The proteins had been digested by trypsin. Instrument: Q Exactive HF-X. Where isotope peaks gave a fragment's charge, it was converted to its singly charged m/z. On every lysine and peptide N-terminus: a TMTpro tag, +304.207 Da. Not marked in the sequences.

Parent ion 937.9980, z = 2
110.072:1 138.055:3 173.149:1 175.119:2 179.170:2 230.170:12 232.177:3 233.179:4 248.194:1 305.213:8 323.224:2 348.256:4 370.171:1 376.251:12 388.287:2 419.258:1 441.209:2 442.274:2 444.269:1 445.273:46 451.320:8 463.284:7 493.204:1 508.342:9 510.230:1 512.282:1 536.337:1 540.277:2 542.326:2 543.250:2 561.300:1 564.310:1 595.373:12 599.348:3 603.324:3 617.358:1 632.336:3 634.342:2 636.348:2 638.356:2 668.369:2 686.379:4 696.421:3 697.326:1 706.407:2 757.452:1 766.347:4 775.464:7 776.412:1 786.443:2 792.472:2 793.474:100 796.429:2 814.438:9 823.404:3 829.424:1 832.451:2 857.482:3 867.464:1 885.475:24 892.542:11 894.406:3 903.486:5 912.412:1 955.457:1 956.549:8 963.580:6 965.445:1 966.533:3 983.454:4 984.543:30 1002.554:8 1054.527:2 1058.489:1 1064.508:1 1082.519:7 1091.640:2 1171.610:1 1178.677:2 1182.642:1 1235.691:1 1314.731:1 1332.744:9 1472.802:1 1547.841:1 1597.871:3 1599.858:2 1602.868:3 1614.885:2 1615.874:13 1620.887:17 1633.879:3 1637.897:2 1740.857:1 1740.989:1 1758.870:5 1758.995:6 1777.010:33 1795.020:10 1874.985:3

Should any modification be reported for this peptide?
Yes, namely phosphorylation on S2.

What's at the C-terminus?
K, that is, lysine.

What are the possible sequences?
* AS[Phospho]PGSQAVPTSGK | 0.99

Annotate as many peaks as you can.
305.213 (tag ion), 348.256 (a1), 370.171 (internal-PGSQ), 376.251 (b1), 441.209 (internal-PGSQA), 445.273 (b2-H3PO4), 451.320 (y1), 508.342 (y2), 540.277 (internal-PGSQAV), 542.326 (b3-H3PO4), 543.250 (b2), 595.373 (y3), 599.348 (b4-H3PO4), 686.379 (b5-H3PO4), 696.421 (y4), 697.326 (b4), 766.347 (b5-H2O), 775.464 (y5-H2O), 793.474 (y5), 814.438 (b6-H3PO4), 885.475 (b7-H3PO4), 892.542 (y6), 894.406 (b6-H2O), 912.412 (b6), 955.457 (a7), 963.580 (y7), 965.445 (b7-H2O), 983.454 (b7), 984.543 (b8-H3PO4), 1054.527 (a8), 1064.508 (b8-H2O), 1082.519 (b8), 1091.640 (y8), 1178.677 (y9), 1182.642 (b10-H3PO4), 1235.691 (y10), 1314.731 (y11-H2O), 1332.744 (y11), 1874.985 (prec)

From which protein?
Transmembrane protein 88 (TMEM88, Q6PEY1), residues 144 to 156.